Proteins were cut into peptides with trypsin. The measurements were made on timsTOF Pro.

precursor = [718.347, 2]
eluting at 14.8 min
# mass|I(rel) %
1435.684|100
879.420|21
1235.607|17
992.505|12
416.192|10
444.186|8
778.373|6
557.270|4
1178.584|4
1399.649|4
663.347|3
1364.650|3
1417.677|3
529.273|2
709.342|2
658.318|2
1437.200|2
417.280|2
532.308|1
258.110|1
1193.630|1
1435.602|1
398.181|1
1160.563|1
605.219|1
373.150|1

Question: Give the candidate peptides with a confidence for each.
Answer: AEGWITDMDAAKK
Estimated probability: 99%
Could also be: none close

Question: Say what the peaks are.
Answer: 417.280 (y4+) | 532.308 (y5+) | 663.347 (y6+) | 778.373 (y7+) | 879.420 (y8+) | 992.505 (y9+) | 1178.584 (y10+) | 1235.607 (y11+) | 1364.650 (y12+) | 258.110 (b3+) | 444.186 (b4+) | 557.270 (b5+) | 658.318 (b6+) | 1160.563 (y10-H2O+) | 416.192 (a4+) | 529.273 (a5+) | 709.342 (precursor-H2O++) | 1435.684 (precursor+) | 373.150 (EGW internal)

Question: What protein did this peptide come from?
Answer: Thioredoxin domain (Amuc_0147, B2ULU7), residues 20 to 32.

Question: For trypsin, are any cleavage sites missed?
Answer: The chain stayed uncut after K12, which makes 1.

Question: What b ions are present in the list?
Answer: b3, b4, b5 and b6.

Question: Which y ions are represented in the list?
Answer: y4, y5, y6, y7, y8, y9, y10, y11 and y12.